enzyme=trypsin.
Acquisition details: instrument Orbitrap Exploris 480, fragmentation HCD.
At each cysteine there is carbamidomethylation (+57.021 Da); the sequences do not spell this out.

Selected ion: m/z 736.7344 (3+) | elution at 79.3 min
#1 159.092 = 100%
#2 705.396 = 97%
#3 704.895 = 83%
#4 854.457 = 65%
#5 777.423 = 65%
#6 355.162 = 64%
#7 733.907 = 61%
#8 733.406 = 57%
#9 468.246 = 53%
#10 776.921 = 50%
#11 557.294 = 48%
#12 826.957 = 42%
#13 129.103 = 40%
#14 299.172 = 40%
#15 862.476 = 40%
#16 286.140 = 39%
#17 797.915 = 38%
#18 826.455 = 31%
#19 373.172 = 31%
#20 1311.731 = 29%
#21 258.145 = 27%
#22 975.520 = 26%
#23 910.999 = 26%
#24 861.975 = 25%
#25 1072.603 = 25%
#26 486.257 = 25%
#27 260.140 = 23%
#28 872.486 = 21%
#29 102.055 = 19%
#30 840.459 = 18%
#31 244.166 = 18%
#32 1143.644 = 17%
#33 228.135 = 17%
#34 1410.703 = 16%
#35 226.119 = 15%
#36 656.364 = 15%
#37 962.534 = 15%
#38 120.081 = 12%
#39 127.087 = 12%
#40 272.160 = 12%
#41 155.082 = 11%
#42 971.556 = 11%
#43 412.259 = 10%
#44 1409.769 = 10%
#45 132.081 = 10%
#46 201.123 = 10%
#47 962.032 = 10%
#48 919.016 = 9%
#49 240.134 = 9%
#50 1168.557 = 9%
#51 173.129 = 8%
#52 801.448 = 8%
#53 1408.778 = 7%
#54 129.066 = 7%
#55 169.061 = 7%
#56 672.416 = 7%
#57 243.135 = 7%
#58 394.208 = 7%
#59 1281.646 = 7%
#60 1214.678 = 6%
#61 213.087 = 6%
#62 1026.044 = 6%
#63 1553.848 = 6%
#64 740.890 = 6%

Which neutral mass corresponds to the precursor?
Take the m/z, subtract 1.00728, multiply what remains by 3, and you get 2207.181 Da.

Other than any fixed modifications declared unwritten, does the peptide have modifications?
Yes; acetylation on the N-terminus.

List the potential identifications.
[Acetyl]-SGVSLAVSGPPAATVAEAAGTKPK, firm, 99%

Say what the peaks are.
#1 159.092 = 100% [?]
#2 705.396 = 97% [y15++ isotope]
#3 704.895 = 83% [y15++]
#4 854.457 = 65% [?]
#5 777.423 = 65% [y17++ isotope]
#6 355.162 = 64% [b4-H2O]
#7 733.907 = 61% [y16++ isotope]
#8 733.406 = 57% [y16++]
#9 468.246 = 53% [b5-H2O]
#10 776.921 = 50% [y17++]
#11 557.294 = 48% [b6]
#12 826.957 = 42% [y18++ isotope]
#13 129.103 = 40% [y1-H2O]
#14 299.172 = 40% [?]
#15 862.476 = 40% [y19++ isotope]
#16 286.140 = 39% [b3]
#17 797.915 = 38% [?]
#18 826.455 = 31% [y18++]
#19 373.172 = 31% [b4]
#20 1311.731 = 29% [y14]
#21 258.145 = 27% [a3]
#22 975.520 = 26% [?]
#23 910.999 = 26% [?]
#24 861.975 = 25% [y19++]
#25 1072.603 = 25% [y11]
#26 486.257 = 25% [b5]
#27 260.140 = 23% [?]
#28 872.486 = 21% [y9]
#29 102.055 = 19% [a1]
#30 840.459 = 18% [?]
#31 244.166 = 18% [y2]
#32 1143.644 = 17% [y12]
#33 228.135 = 17% [?]
#34 1410.703 = 16% [?]
#35 226.119 = 15% [?]
#36 656.364 = 15% [b7]
#37 962.534 = 15% [y21++ isotope]
#38 120.081 = 12% [?]
#39 127.087 = 12% [int(GP-CO)]
#40 272.160 = 12% [int(SLA)]
#41 155.082 = 11% [int(GP)]
#42 971.556 = 11% [y10]
#43 412.259 = 10% [?]
#44 1409.769 = 10% [y15 isotope]
#45 132.081 = 10% [?]
#46 201.123 = 10% [int(SL)]
#47 962.032 = 10% [y21++]
#48 919.016 = 9% [?]
#49 240.134 = 9% [int(PAA)]
#50 1168.557 = 9% [?]
#51 173.129 = 8% [int(SL-CO)]
#52 801.448 = 8% [y8]
#53 1408.778 = 7% [y15]
#54 129.066 = 7% [int(AG)]
#55 169.061 = 7% [b2-H2O]
#56 672.416 = 7% [?]
#57 243.135 = 7% [?]
#58 394.208 = 7% [?]
#59 1281.646 = 7% [?]
#60 1214.678 = 6% [y13]
#61 213.087 = 6% [?]
#62 1026.044 = 6% [?]
#63 1553.848 = 6% [?]
#64 740.890 = 6% [?]

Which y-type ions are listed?
y2, y8, y9, y10, y11, y12, y13, y14, y15, y16, y17, y18, y19 and y21.

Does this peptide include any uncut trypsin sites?
Zero missed sites.

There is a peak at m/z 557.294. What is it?
m/z 557.294 represents b6, namely the first 6 residues (SGVSLA), charge 1+.

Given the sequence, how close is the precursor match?
m/z (calc) = 736.7339; error = +0.7 ppm.